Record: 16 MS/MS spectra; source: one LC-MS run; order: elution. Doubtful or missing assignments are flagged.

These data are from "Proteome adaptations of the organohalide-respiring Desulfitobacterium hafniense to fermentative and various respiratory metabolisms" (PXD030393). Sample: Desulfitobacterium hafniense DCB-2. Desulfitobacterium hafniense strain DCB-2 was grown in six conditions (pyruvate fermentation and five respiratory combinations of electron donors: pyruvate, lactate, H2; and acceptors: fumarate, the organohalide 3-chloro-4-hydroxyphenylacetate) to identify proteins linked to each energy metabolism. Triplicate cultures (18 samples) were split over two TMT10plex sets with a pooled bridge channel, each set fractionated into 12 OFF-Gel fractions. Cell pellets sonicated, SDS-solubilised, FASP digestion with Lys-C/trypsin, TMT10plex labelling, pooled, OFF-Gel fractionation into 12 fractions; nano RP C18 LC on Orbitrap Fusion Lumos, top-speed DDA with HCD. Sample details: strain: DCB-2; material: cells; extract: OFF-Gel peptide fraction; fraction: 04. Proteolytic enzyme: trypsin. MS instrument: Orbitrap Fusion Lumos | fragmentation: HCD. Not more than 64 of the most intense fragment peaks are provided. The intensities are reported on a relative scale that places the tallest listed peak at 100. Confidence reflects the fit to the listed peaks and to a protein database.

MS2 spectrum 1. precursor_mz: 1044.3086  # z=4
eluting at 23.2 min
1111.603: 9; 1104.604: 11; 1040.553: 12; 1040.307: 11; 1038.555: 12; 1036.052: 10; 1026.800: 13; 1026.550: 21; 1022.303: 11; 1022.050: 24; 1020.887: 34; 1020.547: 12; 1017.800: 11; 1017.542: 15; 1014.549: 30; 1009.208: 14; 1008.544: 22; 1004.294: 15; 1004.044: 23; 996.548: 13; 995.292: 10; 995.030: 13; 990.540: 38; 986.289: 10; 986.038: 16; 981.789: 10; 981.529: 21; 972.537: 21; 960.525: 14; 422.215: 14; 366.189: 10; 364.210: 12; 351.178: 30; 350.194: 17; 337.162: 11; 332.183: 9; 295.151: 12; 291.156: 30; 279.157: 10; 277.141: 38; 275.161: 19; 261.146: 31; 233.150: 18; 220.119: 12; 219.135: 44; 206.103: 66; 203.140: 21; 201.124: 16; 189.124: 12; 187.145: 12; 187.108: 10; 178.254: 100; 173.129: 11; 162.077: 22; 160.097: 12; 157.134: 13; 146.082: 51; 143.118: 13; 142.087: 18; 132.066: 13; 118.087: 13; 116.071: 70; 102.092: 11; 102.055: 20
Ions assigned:
102.055,E immonium
972.537,b8-H2O
990.540,b8
996.548,y7-H2O
1014.549,y7
1038.555,y27^3+
1111.603,y8
Ranking:
  (tmt)-YGVAAVEAALAGDFGMMVALQGQ(deam)DIVRVPMAEAVHK(tmt) | 20%
  (tmt)-YGVAAVEAALAGDFGMMVALQ(deam)GQDIVRVPMAEAVHK(tmt) | 20%
  (tmt)-SYHLEGIFEEANPSFLHFALIRLQVQGTWSGIER | 15%
  (tmt)-YGVAAVEAALAGDFGMMVALQGQDIVRVPMAEAVHK(tmt) via the M+1 peak | 5%

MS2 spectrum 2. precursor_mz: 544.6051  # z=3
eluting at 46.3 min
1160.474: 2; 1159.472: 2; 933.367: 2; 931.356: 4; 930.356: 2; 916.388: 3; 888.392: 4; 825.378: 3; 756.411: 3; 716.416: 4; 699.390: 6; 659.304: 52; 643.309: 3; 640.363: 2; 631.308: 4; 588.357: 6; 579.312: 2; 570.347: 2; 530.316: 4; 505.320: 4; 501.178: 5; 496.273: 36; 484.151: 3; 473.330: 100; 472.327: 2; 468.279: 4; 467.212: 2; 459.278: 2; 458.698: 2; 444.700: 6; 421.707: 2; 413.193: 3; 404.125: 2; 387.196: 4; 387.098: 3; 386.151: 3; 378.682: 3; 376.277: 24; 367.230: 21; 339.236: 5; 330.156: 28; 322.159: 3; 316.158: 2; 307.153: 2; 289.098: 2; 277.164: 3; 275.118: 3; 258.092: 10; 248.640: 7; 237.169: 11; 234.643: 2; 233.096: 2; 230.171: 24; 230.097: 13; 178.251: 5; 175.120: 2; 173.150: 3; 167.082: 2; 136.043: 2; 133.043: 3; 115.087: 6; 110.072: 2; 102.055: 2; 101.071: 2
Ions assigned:
101.071,Q immonium
102.055,E immonium
110.072,H immonium
133.043,C(cam) immonium
230.097,int. PC(cam)-CO
230.171,cleaved tag
237.169,y2^2+
248.640,b2^2+
258.092,int. PC(cam)
289.098,int. C(cam)Q
330.156,b3^2+
339.236,a1
367.230,b1
376.277,y1
378.682,b4^2+
386.151,int. PC(cam)Q
404.125,int. C(cam)QD
458.698,b5^2+
468.279,a2
473.330,y2
496.273,b2
501.178,int. PC(cam)QD
570.347,y3-H2O
588.357,y3
631.308,a3
659.304,b3
699.390,y4-NH3
716.416,y4
888.392,a5
916.388,b5
1159.472,b7
1160.474,b7 isotope
Ranking:
  (tmt)-HEM(diox)PC(cam)QDPK(tmt) | 90%
Molecular formula: C62[13C]8H112N16[15N]2O22S2
Monoisotopic mass: 1630.7849 Da

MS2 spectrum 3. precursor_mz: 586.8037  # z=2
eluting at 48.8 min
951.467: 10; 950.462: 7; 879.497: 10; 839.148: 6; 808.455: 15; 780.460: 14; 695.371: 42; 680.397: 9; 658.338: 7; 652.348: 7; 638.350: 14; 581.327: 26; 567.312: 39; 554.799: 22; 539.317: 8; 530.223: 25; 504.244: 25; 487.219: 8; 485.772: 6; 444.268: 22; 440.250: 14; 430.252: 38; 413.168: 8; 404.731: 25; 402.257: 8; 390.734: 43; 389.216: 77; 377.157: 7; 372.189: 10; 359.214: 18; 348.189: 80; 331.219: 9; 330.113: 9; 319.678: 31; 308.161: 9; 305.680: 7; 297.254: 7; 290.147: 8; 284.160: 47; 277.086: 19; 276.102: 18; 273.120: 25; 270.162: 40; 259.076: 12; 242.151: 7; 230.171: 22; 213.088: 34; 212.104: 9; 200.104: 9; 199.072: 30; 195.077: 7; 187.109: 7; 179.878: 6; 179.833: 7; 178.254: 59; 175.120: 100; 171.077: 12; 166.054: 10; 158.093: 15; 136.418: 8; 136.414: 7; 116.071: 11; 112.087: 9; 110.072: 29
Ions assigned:
110.072,H immonium
166.054,y1
230.171,cleaved tag
242.151,int. AGL
276.102,y2-H2O
277.086,y2-NH3
319.678,b4^2+
331.219,a1
348.189,b5^2+
359.214,b1
402.257,a2
404.731,b6^2+
430.252,b2
440.250,b7^2+
539.317,a3
567.312,b3
638.350,b4
695.371,b5
780.460,a6
808.455,b6
879.497,b7
Ranking:
  (tmt)-EAHAGLAQM(ox) | 99%
Molecular formula: C46[13C]4H82N13[15N]O16S
Monoisotopic mass: 1171.5858 Da
Cleavage: one end was not made by the enzyme

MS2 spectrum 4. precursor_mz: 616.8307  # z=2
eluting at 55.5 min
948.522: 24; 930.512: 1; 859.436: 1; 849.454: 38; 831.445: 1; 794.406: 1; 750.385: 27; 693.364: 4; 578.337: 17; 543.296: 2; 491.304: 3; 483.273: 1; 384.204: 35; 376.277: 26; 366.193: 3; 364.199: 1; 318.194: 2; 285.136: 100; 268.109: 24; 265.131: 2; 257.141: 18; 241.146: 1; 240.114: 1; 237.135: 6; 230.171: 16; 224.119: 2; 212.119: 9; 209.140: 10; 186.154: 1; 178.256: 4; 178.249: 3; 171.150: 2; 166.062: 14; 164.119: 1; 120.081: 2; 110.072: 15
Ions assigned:
110.072,H immonium
120.081,F immonium
209.140,int. HV-CO
230.171,cleaved tag
237.135,int. HV
257.141,a2
285.136,b2
366.193,b3-H2O
376.277,y1
384.204,b3
483.273,b4
491.304,y2
543.296,y8^2+
578.337,y3
693.364,y4
750.385,y5
831.445,y6-H2O
849.454,y6
930.512,y7-H2O
948.522,y7
Ranking:
  FHVVGDSDK(tmt) | 99%
Molecular formula: C52[13C]4H86N13[15N]O17
Monoisotopic mass: 1231.6400 Da

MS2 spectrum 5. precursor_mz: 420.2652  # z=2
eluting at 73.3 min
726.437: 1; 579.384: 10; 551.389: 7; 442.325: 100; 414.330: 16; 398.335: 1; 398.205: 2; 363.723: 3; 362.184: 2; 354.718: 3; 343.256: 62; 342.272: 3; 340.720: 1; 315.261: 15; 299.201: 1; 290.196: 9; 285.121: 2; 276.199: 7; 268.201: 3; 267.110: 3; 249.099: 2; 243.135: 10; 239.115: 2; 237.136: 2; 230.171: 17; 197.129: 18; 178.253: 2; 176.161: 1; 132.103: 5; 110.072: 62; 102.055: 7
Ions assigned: no assignments
Ranking: no confident match

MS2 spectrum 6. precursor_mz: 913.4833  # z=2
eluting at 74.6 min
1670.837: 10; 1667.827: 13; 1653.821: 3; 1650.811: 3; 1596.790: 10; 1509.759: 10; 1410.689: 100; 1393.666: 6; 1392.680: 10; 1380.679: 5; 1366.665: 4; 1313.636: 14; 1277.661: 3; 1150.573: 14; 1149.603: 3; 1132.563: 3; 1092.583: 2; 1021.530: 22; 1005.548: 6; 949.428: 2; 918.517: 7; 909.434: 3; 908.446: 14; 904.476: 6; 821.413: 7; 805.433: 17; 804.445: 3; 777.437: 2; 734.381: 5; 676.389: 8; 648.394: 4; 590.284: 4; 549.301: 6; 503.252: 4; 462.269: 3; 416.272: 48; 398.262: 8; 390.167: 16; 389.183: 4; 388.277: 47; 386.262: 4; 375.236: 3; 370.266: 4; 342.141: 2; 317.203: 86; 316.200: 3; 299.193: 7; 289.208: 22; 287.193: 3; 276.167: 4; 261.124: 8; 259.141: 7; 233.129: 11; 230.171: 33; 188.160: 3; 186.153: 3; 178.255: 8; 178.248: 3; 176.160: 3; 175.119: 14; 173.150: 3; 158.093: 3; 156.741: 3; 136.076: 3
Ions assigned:
136.076,Y immonium
158.093,y1-NH3
175.119,y1
230.171,cleaved tag
233.129,int. PY-CO
259.141,y2-NH3
261.124,int. PY
276.167,y2
289.208,a1
317.203,b1
375.236,y3
388.277,a2
390.167,int. PYQ(deam)
398.262,b2-H2O
416.272,b2
462.269,y4
503.252,int. PYQ(deam)L
549.301,y5
590.284,int. PYQ(deam)LS
648.394,a4
676.389,b4
734.381,y7
777.437,a5
805.433,b5
821.413,y8
904.476,precursor-H2O^2+
908.446,y9
918.517,b6
1005.548,b7
1021.530,y10
1092.583,b8
1149.603,b9
1150.573,y11
1277.661,b10
1313.636,y12
1392.680,y13-H2O
1393.666,y13-NH3
1410.689,y13
1509.759,y14
Ranking:
  (tmt)-SVPYQ(deam)LSSGQSSVTR | 99%
Molecular formula: C75[13C]4H129N20[15N]O28
Monoisotopic mass: 1824.9420 Da

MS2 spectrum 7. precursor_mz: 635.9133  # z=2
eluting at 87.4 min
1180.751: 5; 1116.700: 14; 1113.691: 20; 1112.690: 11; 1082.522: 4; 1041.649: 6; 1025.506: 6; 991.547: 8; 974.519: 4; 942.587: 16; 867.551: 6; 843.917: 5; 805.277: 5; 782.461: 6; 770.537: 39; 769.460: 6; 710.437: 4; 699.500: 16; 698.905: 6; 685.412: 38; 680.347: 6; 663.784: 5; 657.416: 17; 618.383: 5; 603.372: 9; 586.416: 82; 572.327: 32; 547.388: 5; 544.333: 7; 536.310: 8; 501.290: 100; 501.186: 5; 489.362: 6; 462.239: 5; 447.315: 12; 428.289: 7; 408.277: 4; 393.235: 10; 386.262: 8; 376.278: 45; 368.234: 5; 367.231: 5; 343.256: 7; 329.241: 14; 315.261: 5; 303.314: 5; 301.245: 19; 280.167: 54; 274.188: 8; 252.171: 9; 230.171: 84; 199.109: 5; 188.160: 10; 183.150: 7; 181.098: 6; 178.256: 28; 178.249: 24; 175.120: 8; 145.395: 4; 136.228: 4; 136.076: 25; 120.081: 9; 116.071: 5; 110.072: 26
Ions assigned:
230.171,cleaved tag
301.245,a1
329.241,b1
376.278,y1
386.262,b2
489.362,y2
501.290,b3
544.333,a4
572.327,b4
586.416,y3
657.416,a5
685.412,b5
699.500,y4
770.537,y5
782.461,b6
942.587,y7
Ranking:
  (tmt)-VGN(deam)ALPIK(tmt) | 99%
Molecular formula: C53[13C]8H105N11[15N]2O15
Monoisotopic mass: 1269.8062 Da

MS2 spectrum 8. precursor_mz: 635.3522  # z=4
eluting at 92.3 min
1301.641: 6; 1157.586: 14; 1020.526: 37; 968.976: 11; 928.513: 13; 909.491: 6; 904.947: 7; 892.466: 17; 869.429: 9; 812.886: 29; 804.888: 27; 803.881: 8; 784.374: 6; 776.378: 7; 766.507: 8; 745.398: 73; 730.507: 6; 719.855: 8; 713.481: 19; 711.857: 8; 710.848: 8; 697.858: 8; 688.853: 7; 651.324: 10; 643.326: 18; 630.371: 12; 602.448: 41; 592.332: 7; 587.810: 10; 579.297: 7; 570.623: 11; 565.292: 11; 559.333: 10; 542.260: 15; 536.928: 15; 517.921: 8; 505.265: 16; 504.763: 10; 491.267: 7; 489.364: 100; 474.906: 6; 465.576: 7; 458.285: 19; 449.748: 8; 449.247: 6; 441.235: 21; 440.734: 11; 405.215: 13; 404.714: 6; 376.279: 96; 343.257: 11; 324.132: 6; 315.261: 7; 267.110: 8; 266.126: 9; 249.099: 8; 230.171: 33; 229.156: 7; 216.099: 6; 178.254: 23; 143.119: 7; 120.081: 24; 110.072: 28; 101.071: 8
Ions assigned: no assignments
Ranking: none found

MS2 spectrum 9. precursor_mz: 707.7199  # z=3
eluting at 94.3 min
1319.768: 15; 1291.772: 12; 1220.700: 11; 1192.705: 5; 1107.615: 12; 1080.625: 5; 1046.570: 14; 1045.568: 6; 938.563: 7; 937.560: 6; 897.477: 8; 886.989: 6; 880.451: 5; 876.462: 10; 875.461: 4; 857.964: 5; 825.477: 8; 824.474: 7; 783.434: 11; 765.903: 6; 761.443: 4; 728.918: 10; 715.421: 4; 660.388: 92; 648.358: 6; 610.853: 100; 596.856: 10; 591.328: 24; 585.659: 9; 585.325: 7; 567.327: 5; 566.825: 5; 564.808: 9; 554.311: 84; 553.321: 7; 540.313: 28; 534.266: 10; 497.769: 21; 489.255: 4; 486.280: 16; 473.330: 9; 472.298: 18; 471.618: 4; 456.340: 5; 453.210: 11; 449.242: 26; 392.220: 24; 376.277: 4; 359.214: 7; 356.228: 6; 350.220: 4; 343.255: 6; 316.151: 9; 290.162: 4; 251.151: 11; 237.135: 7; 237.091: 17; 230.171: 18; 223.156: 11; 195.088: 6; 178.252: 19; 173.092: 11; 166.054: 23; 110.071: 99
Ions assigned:
110.071,H immonium
166.054,y1
173.092,y2-CH4SO
223.156,int. HI-CO
230.171,cleaved tag
237.091,y2
237.135,int. VH
251.151,int. HI
316.151,int. ISD
350.220,int. IVH
392.220,b5^2+
449.242,b6^2+
453.210,int. HISD
489.255,b7-NH3^2+
497.769,b7^2+
554.311,b8^2+
610.853,b9^2+
660.388,b10^2+
728.918,b11^2+
783.434,b5
880.451,b6-NH3
897.477,b6
1107.615,b8
1192.705,a9
1220.700,b9
1291.772,a10
1319.768,b10
Ranking:
  (tmt)-GRPQDNPLIVHISDLAM(ox) | 99%
Molecular formula: C89[13C]4H154N25[15N]O28S
Monoisotopic mass: 2120.1251 Da
Cleavage: one end was not made by the enzyme

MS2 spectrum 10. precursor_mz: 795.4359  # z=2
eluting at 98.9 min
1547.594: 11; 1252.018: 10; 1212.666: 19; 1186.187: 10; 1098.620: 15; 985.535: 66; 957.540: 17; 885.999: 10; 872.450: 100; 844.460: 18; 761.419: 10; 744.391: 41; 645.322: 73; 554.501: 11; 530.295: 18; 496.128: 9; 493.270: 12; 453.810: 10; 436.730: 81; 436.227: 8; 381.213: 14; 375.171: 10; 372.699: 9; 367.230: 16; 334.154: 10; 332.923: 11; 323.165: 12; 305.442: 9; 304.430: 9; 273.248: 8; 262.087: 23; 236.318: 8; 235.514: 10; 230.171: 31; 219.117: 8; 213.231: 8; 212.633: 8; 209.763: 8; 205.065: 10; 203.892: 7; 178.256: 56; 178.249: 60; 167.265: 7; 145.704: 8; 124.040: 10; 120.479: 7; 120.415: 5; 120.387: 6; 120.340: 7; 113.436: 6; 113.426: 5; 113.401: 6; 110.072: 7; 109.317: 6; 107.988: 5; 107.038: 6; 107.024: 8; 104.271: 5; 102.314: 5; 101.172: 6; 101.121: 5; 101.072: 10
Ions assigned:
101.072,Q immonium
110.072,H immonium
230.171,cleaved tag
262.087,int. GGM(ox)
367.230,b1
375.171,int. IGGM(ox)
493.270,b6^2+
530.295,b2
645.322,b3
744.391,b4
844.460,a5
872.450,b5
957.540,a6
985.535,b6
1098.620,b7
1212.666,b9
Ranking:
  (tmt)-HYDVQLIGGM(ox)VL | 99%
Molecular formula: C69[13C]4H117N16[15N]O20S
Monoisotopic mass: 1588.8486 Da
Cleavage: one end was not made by the enzyme

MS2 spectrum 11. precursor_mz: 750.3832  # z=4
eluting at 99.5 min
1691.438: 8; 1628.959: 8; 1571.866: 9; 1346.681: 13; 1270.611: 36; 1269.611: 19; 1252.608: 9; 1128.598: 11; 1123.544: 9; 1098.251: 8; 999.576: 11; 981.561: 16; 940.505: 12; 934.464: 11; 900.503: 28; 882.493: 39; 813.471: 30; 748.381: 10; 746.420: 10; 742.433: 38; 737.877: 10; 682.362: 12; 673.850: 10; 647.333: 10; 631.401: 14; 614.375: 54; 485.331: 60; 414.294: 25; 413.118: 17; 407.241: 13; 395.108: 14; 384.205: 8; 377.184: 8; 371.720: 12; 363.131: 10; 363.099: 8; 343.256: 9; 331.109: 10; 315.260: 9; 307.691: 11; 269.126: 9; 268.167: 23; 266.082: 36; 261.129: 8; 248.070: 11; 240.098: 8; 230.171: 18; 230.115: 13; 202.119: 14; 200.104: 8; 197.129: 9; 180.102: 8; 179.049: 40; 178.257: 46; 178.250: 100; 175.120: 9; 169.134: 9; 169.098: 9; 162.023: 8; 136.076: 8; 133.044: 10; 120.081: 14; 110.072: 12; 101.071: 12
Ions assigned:
101.071,Q immonium
110.072,H immonium
120.081,F immonium
133.044,C(cam) immonium
169.134,int. VP-CO
179.049,y1
197.129,int. VP
200.104,int. QA
230.171,cleaved tag
248.070,y2-H2O
261.129,int. IM(ox)
266.082,y2
268.167,int. PVA
315.260,a1
343.256,b1
395.108,y3-H2O
413.118,y3
414.294,b2
485.331,b3
614.375,b4
742.433,b5
813.471,b6
882.493,b7-H2O
900.503,b7
981.561,b8-H2O
999.576,b8
1128.598,b20-H2O^2+
Ranking:
  (tmt)-LAAEQASVPVALHLDHGTSFAQIM(ox)SC(cam) | 90%
Molecular formula: C127[13C]4H209N34[15N]O41S2
Monoisotopic mass: 2997.4891 Da
Cleavage: one end was not made by the enzyme

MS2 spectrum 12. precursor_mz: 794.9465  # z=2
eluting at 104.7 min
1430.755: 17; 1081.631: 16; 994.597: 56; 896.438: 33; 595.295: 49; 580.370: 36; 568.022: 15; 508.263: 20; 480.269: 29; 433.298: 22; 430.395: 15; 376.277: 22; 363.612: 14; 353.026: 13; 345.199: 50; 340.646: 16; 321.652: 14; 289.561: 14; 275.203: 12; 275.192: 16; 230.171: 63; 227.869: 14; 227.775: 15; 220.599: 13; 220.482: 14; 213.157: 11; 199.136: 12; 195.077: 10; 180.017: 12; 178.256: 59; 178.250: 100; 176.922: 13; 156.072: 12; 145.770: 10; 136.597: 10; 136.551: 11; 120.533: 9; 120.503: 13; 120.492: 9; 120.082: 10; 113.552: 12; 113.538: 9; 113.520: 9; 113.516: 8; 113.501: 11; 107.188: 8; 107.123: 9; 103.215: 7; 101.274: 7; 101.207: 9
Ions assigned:
120.082,F immonium
230.171,cleaved tag
345.199,b1
376.277,y1
433.298,y2
480.269,a2
508.263,b2
580.370,y3
595.295,b3
896.438,b6
994.597,y7
1081.631,y8
Ranking:
  (tmt)-DYSPGFLFGK(tmt) | 99%
Molecular formula: C71[13C]8H115N13[15N]2O19
Monoisotopic mass: 1587.8703 Da

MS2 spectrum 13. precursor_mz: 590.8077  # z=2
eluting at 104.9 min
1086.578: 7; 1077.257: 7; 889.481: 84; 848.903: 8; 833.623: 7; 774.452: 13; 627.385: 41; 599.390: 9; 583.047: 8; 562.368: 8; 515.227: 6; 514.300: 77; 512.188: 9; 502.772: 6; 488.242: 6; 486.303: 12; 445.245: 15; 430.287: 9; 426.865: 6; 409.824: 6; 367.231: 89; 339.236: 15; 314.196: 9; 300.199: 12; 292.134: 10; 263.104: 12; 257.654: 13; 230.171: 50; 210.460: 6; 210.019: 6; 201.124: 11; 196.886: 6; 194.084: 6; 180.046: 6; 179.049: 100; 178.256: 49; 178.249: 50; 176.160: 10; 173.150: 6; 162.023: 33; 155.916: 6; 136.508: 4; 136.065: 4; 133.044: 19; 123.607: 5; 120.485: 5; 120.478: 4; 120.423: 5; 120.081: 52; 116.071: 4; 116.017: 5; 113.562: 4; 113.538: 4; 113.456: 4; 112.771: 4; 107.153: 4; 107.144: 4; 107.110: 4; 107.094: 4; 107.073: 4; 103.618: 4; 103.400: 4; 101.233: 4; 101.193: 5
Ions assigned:
120.081,F immonium
133.044,C(cam) immonium
179.049,y1
230.171,cleaved tag
263.104,int. FD
292.134,y2
339.236,a1
367.231,b1
445.245,b5^2+
486.303,a2
514.300,b2
599.390,a3
627.385,b3
774.452,b4
889.481,b5
Ranking:
  (tmt)-HFLFDIC(cam) | 98%
Molecular formula: C53[13C]4H82N11[15N]O13S
Monoisotopic mass: 1179.5950 Da
Cleavage: one end was not made by the enzyme

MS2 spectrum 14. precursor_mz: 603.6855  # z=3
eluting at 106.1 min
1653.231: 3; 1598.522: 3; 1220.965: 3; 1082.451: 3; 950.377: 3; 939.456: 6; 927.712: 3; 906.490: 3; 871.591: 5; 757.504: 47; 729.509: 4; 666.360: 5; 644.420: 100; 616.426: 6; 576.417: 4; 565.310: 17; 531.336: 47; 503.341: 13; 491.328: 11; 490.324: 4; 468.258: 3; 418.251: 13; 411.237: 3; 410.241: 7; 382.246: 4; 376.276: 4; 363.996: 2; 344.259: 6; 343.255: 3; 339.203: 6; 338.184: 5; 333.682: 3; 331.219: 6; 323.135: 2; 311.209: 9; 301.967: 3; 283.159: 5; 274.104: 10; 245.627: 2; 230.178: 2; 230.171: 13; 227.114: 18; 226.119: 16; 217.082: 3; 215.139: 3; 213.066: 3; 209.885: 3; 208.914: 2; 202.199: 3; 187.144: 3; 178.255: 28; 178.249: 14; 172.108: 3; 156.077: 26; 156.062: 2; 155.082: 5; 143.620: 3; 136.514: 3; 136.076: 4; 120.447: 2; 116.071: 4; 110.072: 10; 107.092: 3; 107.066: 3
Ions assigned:
110.072,H immonium
155.082,int. PG
156.077,y1
187.144,int. IT-CO
215.139,int. IT
217.082,int. DT
226.119,int. PGA
227.114,y2
230.171,cleaved tag
274.104,int. TGD
283.159,y6^2+
331.219,b1
333.682,y7^2+
339.203,int. PGAL
410.241,int. PGALA
411.237,y4
418.251,b2
468.258,y5
503.341,a3
531.336,b3
565.310,y6
616.426,a4
644.420,b4
666.360,y7
729.509,a5
757.504,b5
939.456,y10
Ranking:
  (tmt)-TSLLIITGDTPGALAH | 99%
Molecular formula: C78[13C]4H138N19[15N]O25
Monoisotopic mass: 1808.0247 Da
Cleavage: one end was not made by the enzyme

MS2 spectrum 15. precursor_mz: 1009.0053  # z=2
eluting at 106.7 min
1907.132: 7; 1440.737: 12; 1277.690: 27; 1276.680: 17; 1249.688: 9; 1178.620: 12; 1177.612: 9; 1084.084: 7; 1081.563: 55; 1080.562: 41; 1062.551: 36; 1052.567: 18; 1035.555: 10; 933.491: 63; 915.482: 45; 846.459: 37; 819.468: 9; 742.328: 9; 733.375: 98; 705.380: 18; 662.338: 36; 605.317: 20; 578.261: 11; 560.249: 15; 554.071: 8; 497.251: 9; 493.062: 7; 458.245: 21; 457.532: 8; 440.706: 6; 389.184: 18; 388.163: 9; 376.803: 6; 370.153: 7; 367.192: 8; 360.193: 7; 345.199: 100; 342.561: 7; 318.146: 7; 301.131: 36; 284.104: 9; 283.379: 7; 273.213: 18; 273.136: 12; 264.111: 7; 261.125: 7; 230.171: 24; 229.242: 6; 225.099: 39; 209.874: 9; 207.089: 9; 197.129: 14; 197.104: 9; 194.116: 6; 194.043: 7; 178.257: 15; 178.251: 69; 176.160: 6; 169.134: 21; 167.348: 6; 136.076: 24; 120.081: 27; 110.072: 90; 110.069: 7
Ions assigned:
110.072,H immonium
120.081,F immonium
136.076,Y immonium
169.134,int. PV-CO
197.104,int. HS-CO
197.129,int. PV
207.089,int. HS-H2O
225.099,int. HS
230.171,cleaved tag
261.125,int. PY
273.136,int. YH-CO
301.131,int. YH
318.146,int. PYG
345.199,b1
360.193,int. PVY
370.153,int. YHS-H2O
388.163,int. YHS
389.184,int. PYGA
497.251,int. PVYH
560.249,y5-H2O
578.261,y5
605.317,b3
662.338,b4
705.380,a5
733.375,b5
846.459,b6
915.482,b7-H2O
933.491,b7
1052.567,a8
1062.551,b8-H2O
1080.562,b8
1081.563,b8 isotope
1177.612,b9
1178.620,b9 isotope
1276.680,b10
1277.690,b10 isotope
Ranking:
  (tmt)-DPYGAISFPVYHSSTF | 99%
Molecular formula: C93[13C]4H134N19[15N]O27
Monoisotopic mass: 2015.9832 Da
Cleavage: one end was not made by the enzyme

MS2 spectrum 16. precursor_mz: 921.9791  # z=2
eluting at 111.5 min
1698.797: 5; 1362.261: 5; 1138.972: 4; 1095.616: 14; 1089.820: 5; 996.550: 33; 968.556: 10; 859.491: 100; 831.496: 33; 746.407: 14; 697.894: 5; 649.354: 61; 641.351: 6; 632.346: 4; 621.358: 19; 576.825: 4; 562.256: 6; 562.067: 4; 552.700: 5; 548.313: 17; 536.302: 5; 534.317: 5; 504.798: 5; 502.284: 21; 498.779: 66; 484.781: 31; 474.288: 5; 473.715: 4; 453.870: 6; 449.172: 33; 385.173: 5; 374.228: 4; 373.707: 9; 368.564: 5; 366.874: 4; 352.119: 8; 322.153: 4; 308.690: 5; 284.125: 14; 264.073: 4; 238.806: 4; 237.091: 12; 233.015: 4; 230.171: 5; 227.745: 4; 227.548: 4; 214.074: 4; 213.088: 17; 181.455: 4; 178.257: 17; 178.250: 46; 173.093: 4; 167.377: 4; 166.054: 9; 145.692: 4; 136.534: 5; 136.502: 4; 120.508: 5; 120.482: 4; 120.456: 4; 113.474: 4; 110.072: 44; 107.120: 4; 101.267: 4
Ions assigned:
110.072,H immonium
166.054,y1
173.093,y2-CH4SO
213.088,int. PD
230.171,cleaved tag
237.091,y2
284.125,int. PDA
352.119,y3
374.228,b2
385.173,y4-CH4SO
449.172,y4
474.288,a3
498.779,b7^2+
502.284,b3
536.302,int. LHVW
548.313,b8^2+
562.256,y5
621.358,a4
632.346,b9-H2O^2+
641.351,b9^2+
649.354,b4
697.894,b10^2+
746.407,b5
831.496,a6
859.491,b6
968.556,a7
996.550,b7
1095.616,b8
Ranking:
  (tmt)-SGQFPLHVWLPDAM(ox) | 99%
Molecular formula: C83[13C]4H128N19[15N]O22S
Monoisotopic mass: 1841.9337 Da
Cleavage: one end was not made by the enzyme